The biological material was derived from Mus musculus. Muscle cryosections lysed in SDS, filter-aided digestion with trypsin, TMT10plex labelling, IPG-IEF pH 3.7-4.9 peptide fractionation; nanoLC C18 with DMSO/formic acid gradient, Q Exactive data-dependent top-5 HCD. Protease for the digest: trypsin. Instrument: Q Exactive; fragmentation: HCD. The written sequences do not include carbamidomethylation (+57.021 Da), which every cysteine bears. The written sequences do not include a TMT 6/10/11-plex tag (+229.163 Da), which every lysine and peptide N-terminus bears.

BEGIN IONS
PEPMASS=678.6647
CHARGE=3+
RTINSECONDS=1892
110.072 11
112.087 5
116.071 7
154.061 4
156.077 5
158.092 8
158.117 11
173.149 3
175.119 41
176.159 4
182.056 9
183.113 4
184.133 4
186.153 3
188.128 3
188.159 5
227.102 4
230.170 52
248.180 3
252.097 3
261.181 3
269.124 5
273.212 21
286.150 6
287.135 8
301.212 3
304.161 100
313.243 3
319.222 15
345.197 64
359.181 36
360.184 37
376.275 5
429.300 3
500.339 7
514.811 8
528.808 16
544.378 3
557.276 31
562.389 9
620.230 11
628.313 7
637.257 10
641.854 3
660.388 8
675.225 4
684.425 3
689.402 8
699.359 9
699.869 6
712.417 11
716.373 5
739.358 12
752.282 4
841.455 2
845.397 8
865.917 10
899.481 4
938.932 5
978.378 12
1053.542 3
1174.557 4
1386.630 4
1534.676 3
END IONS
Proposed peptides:
  DPDAAKPEDW[+31.9898]DER [highly likely, 90%]
Chemical formula: C81[13C]8H134N20[15N]2O32; Mass error: -1.0 ppm; Cleavages seen: 8 of 12; Neutral mass: 2032.972 Da; Order taken from the database: P2-D3, A5-K6, P7-E8, W10-D11
Peak labels: y1 +R 175.119, y2 +E 304.161, y4 +W[+31.9898]D 637.257, y5 +D 752.282, y7 +PE 978.378, y10^2 +AAK 739.358, y12^2 +PD 845.397, b1 +D 345.197, b3 +PD 557.276, b4 +A 628.313, b6^2 +AK 528.808, b8^2 +PE 641.854, b11^2 +DW[+31.9898]D 865.917, y1-NH3 158.092, y2-H2O 286.150, y2-NH3 287.135, y4-NH3 620.230, internal PE 227.102, internal AK 429.300, internal AAK 500.339, internal PEDW[+31.9898]D 675.225, internal PDAAK 712.417, immonium R-NH3 112.087, whole tag 230.170